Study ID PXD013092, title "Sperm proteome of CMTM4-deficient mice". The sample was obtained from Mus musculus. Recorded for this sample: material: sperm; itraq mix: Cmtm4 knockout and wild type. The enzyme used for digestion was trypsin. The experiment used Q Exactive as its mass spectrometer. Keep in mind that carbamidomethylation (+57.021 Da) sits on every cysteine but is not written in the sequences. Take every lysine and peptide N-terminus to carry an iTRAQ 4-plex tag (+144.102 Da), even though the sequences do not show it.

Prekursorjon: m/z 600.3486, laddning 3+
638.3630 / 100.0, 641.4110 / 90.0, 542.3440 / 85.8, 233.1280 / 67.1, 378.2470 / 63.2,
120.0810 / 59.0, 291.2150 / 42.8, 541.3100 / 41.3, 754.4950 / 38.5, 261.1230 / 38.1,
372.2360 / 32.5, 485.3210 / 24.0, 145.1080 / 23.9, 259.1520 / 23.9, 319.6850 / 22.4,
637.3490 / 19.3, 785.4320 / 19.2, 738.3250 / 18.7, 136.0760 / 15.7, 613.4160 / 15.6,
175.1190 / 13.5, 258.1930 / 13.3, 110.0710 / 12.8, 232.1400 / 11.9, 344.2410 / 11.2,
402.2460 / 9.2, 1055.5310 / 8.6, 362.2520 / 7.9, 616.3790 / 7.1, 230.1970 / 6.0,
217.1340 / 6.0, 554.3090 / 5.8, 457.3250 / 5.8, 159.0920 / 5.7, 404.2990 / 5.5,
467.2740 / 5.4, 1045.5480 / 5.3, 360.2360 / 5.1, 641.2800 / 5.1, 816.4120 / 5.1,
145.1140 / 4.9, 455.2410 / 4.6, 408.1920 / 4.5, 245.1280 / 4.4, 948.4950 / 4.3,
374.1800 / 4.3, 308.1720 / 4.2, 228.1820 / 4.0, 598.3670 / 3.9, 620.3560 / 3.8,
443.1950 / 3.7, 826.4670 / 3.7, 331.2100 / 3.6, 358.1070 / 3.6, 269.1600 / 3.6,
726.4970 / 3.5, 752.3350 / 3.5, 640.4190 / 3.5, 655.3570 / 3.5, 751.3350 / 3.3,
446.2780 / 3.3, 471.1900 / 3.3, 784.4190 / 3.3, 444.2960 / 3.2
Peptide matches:
#1 NIIGVIPYFPYSK - 0.99
Formula: C83[13C]6H135N17[15N]2O20 | Precursor mass error: -1.8 ppm | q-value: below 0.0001 | Protein's organism: Mus musculus | Residues the ladder does not order: none
Annotated peaks:
mz,ion
638.36,y4
641.41,b5
542.34,b4
233.13,internal PY-CO
378.25,y2
120.08,imm. F
291.22,y1
541.31,y3
754.50,b6
261.12,internal PY
372.24,b2
485.32,b3
145.11,whole tag
259.15,b1
319.69,y4++
785.43,y5
136.08,imm. Y
613.42,a5
344.24,a2
217.13,internal FP-CO
457.33,a3
1045.55,y7
360.24,y2-H2O
408.19,internal PYF
245.13,internal FP
948.50,y6
620.36,y4-H2O
726.50,a6